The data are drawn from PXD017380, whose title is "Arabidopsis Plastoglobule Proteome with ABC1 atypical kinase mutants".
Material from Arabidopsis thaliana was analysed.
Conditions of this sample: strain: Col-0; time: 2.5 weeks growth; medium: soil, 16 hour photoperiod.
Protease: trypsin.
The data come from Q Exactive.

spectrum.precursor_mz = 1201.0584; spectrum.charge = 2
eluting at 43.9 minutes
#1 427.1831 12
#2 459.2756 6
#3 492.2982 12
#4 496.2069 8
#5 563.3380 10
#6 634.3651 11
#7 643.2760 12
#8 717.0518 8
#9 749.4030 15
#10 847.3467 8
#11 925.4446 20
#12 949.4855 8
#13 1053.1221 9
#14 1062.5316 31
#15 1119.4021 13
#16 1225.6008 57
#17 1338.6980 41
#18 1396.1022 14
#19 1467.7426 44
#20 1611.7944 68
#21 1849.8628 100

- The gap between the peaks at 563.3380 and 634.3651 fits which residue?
  The step is 71.0271; alanine (A) has residue mass 71.0371 and matches it.

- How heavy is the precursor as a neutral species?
  2400.102 Da, calculated as (m/z − 1.00728) × 2.

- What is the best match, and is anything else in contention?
  * (pyro)-QDISSFEGSEIYNQADAAGFIR	0.99

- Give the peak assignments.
  492.30,y4
563.34,y5
634.37,y6
749.40,y7
1062.53,y10
1225.60,y11
1338.70,y12
1467.74,y13
1611.79,y15
427.18,b4
847.35,b8
496.21,b5-H2O
643.28,b6-H2O